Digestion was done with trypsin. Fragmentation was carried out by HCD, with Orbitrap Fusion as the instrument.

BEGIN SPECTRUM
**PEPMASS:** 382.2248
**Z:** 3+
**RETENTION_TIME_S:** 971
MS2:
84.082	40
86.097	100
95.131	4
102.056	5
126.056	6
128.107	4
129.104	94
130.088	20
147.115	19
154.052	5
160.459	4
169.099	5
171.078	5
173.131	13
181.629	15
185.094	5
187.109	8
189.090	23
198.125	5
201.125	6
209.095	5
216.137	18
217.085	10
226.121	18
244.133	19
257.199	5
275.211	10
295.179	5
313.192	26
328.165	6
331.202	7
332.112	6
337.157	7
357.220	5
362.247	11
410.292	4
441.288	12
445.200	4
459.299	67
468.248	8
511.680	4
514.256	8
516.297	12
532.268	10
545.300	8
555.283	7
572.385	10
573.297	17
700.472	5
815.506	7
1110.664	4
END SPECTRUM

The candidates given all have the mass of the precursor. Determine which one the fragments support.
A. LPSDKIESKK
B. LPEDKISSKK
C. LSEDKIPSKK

C = LSEDKIPSKK. b and y ions matched: 4 for A, 4 for B and 11 for C.

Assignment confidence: confident
Assignments:
147.115  y(1)
275.211  y(2)
362.247  y(3)
181.629  y(3)^2
459.299  y(4)
572.385  y(5)
700.472  y(6)
815.506  y(7)
516.297  y(9)^2
201.125  b(2)
445.200  b(4)
573.297  b(5)
129.104  y(1)-H2O
130.088  y(1)-NH3
257.199  y(2)-H2O
441.288  y(4)-H2O
555.283  b(5)-H2O
173.131  a(2)
545.300  a(5)
185.094  internal PS
189.090  internal SE-CO
198.125  internal SK-H2O
216.137  internal SK
217.085  internal SE
244.133  internal DK
295.179  internal PSK-H2O
313.192  internal PSK
332.112  internal SED
357.220  internal DKI
84.082  immonium K-NH3
86.097  immonium L/I
102.056  immonium E